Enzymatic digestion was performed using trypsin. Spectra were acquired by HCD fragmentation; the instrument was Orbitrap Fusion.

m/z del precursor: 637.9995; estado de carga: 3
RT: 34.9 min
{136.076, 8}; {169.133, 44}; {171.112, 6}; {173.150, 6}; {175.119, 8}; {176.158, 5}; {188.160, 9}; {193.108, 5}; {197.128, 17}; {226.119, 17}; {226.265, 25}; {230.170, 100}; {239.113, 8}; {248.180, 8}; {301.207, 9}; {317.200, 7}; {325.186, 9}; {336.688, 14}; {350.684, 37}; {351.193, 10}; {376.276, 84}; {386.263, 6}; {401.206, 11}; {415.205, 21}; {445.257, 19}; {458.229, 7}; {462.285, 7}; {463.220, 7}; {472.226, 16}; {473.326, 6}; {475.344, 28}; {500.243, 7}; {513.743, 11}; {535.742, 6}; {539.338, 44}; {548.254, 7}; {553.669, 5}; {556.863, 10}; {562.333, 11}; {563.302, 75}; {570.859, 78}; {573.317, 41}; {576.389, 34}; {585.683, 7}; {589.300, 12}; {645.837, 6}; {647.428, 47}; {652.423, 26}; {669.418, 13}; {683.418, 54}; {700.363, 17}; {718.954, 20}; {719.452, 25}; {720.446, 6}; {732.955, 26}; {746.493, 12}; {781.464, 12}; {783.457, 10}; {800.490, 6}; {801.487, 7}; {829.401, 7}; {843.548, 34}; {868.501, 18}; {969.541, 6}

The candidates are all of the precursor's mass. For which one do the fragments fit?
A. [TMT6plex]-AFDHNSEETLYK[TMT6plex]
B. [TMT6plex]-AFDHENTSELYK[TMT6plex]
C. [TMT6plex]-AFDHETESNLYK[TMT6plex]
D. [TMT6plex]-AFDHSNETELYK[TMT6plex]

Option B, [TMT6plex]-AFDHENTSELYK[TMT6plex]. The b and y ion matches total 7 for A, 13 for B, 9 for C and 8 for D.

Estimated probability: 0.99
Peaks accounted for:
ion	m/z
immonium Y	136.076
intact tag	230.170
b1	301.207
b4 2+	350.684
y1	376.276
b5 2+	415.205
b6-H2O 2+	463.220
b6 2+	472.226
b7-H2O 2+	513.743
y2	539.338
b3	563.302
y3	652.423
b4	700.363
y4	781.464
b5	829.401
y5	868.501
y6	969.541